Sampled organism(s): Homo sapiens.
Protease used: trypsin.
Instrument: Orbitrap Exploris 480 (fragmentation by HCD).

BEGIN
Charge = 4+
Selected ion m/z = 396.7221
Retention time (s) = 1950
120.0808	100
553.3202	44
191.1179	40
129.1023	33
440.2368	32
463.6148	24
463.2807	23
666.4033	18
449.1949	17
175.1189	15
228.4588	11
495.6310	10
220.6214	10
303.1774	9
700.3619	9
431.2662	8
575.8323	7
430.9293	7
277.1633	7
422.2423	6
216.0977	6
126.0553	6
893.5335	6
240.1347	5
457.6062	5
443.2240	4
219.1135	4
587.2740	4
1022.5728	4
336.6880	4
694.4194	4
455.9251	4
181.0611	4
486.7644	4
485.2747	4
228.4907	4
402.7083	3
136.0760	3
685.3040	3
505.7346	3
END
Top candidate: AFSQKENLIIHQR
Assignment confidence: 99%
PTMs: none
Bond coverage: 9 of 12
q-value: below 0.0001
Protein: Zinc finger protein 260 (ZNF260, Q3ZCT1)
Position in protein: 200-212
Peak labels:
| m/z | ion |
|---|---|
| 175.1189 | y1 |
| 303.1774 | y2 |
| 440.2368 | y3 |
| 220.6214 | y3++ |
| 553.3202 | y4 |
| 277.1633 | y4++ |
| 666.4033 | y5 |
| 893.5335 | y7 |
| 1022.5728 | y8 |
| 575.8323 | y9++ |
| 455.9251 | y11+++ |
| 219.1135 | b2 |
| 191.1179 | a2 |
| 216.0977 | int(SQ) |
| 485.2747 | int(KENL) |
| 120.0808 | F immonium |